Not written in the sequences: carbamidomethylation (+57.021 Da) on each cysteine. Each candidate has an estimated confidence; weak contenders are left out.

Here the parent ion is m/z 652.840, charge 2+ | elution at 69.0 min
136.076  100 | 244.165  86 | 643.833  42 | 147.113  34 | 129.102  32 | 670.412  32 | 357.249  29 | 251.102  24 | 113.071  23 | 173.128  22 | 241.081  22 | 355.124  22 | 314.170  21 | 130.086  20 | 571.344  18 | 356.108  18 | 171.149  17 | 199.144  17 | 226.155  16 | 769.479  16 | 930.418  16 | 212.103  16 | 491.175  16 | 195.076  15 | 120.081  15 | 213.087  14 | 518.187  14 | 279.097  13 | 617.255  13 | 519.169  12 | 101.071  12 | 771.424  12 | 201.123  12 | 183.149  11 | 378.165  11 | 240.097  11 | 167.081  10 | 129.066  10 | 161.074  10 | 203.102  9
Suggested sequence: QEDYVVVDIPK
Certainty: 0.99
Mods: none; Molecular formula: C59H93N13O20; Calculated mass: 1303.6660 Da; Intensity explained: 78%; Protein match: BMA-MEV-1 (bma-mev-1, A0A0K0JJQ0); Protein positions: 177-187; Organism: Brugia malayi; Precursor neutral mass: 1303.665 Da; Order taken from the database: Q1-Y4, V7-D8
Peak identities: a1 at 101.071, y1-H2O at 129.102, y1-NH3 at 130.086, Imm-Y at 136.076, y1 at 147.113, internal VV-CO at 171.149, internal VV at 199.144, y2-H2O at 226.155, b2-H2O at 240.097, b2-NH3 at 241.081, y2 at 244.165, internal DY-CO at 251.102, internal DY at 279.097, internal VVD at 314.170, b3-H2O at 355.124, b3-NH3 at 356.108, y3 at 357.249, internal DYV at 378.165, b4-H2O at 518.187, b4-NH3 at 519.169, y5 at 571.344, b5-H2O at 617.255, precursor-H2O 2+ at 643.833, y6 at 670.412, y7 at 769.479, b8-H2O at 930.418

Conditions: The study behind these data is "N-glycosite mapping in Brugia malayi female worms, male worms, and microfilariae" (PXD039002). organism=Brugia malayi. Sample details: material: microfilariae; time: microfilariae; treatment: PNGase F deglycosylation in 18O water; extract: total tryptic peptides (no enrichment). The proteins underwent trypsin digestion. Data were collected with HCD fragmentation on Q Exactive.